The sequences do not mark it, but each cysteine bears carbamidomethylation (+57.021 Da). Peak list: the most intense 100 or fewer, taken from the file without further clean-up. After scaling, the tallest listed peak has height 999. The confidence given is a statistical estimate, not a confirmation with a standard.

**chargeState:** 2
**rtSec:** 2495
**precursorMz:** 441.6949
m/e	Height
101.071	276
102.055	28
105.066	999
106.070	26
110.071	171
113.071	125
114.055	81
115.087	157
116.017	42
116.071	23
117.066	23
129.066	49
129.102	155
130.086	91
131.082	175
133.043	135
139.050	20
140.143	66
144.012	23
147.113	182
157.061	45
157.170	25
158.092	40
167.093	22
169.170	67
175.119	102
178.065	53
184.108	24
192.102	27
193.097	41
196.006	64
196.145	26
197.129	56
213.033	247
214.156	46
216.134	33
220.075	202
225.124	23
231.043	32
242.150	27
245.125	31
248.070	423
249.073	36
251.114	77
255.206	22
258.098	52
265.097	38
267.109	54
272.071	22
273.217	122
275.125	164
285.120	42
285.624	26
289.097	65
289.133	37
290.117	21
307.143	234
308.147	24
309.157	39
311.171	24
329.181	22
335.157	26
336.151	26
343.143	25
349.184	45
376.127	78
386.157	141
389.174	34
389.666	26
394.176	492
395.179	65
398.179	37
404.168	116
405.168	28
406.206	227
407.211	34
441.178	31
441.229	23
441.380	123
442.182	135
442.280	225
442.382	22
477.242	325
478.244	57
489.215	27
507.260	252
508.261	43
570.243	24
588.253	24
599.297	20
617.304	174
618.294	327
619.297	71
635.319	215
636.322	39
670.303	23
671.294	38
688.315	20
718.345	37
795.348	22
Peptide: SCQISCK
ID confidence: near certain
Monoisotopic mass: 881.3735 Da
Precursor mass error: +2.0 ppm
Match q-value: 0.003
From protein: Keratin, type II cytoskeletal 2 epidermal (KRT2, P35908)
Position in protein: 2-8
Observed mass: 881.375 Da
Order taken from the database: none
Ions assigned:
101.071 Imm-Q
129.102 y1-H2O
130.086 y1-NH3
133.043 Imm-C(cam)
147.113 y1
220.075 a2
245.125 y4-H2O 2+
248.070 b2
249.073 b2 isotope
289.133 y2-H2O
290.117 y2-NH3
307.143 y2
308.147 y2 isotope
309.157 y5-H2O 2+
311.171 int. QIS-H2O
329.181 int. QIS
376.127 b3
389.174 y6-H2O 2+
389.666 y6-NH3 2+
394.176 y3
395.179 y3 isotope
398.179 y6 2+
489.215 b4
507.260 y4
508.261 y4 isotope
617.304 y5-H2O
618.294 y5-NH3
619.297 y5-NH3 isotope
635.319 y5
636.322 y5 isotope
795.348 y6

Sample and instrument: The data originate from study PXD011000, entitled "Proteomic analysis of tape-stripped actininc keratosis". Biological source: Homo sapiens. Sample details: material: skin stratum corneum (tape strip); clinical group: normal skin. Protease used: trypsin. Fragmentation was carried out by HCD, with Q Exactive as the instrument.